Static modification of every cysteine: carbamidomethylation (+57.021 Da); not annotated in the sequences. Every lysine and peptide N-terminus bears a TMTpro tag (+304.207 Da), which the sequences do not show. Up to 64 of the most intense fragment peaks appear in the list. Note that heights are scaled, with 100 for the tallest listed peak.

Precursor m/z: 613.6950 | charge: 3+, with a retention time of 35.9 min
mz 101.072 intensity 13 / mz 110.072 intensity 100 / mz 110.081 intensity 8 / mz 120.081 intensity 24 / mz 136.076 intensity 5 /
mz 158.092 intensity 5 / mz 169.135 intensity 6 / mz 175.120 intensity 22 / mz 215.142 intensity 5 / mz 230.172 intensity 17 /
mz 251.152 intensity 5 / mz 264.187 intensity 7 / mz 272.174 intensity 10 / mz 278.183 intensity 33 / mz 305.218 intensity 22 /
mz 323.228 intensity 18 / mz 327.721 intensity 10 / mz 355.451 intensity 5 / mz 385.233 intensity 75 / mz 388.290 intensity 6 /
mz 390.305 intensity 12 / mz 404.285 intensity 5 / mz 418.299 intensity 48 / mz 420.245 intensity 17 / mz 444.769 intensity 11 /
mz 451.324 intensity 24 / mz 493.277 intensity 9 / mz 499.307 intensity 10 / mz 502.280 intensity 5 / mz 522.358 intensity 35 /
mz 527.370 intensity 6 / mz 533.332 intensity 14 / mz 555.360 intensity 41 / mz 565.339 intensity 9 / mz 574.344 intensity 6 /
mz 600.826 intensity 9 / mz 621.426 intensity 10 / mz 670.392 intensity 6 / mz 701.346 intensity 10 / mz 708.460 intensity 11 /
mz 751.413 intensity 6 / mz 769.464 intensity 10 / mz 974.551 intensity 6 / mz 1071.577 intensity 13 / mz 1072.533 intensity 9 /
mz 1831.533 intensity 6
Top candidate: IHVDFSQSVAK
Confidence in the match: 99%
Bonds covered: 9 of 10
Species: Mus musculus
Precursor neutral mass: 1838.063 Da
Matched peaks: 451.324: y_1, 522.358: y_2, 621.426: y_3, 708.460: y_4, 418.299: b_1, 555.360: b_2, 278.183: b_2^2, 327.721: b_3^2, 769.464: b_4, 385.233: b_4^2, 502.280: b_6^2, 493.277: b_6-H2O^2, 600.826: b_8-H2O^2, 390.305: a_1, 527.370: a_2, 101.072: Imm-Q, 110.072: Imm-H, 120.081: Imm-F, 305.218: intact tag

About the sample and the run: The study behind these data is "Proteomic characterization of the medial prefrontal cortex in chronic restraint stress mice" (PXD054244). The sample material stems from Mus musculus. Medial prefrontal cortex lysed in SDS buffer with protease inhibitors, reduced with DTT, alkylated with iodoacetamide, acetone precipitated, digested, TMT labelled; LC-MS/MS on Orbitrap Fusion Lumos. Experimental condition: material: medial prefrontal cortex. The protease here was trypsin. Instrument | Orbitrap Fusion Lumos.